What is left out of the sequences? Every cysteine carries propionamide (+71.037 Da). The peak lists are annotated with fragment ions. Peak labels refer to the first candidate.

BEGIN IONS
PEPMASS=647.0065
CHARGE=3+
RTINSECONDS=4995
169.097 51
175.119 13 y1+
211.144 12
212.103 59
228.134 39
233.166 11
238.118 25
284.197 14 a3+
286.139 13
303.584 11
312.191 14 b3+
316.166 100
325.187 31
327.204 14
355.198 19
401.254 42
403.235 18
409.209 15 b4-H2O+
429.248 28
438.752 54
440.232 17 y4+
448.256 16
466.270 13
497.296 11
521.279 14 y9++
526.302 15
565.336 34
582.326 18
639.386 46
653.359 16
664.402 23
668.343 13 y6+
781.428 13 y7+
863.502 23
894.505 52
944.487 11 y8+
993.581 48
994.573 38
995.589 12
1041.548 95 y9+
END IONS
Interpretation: (fo)-LGLDFPNLPYLIDGAHR [very weak]

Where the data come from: The biological source of the sample is Bos taurus. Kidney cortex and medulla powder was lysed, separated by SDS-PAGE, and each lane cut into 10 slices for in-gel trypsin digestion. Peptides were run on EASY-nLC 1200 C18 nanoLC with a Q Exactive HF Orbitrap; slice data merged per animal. The sample: strain: German Holstein; material: kidney cortex and medulla; medium: total mixed ration, 15% crude protein. Proteins were digested with trypsin. Spectra from Q Exactive HF.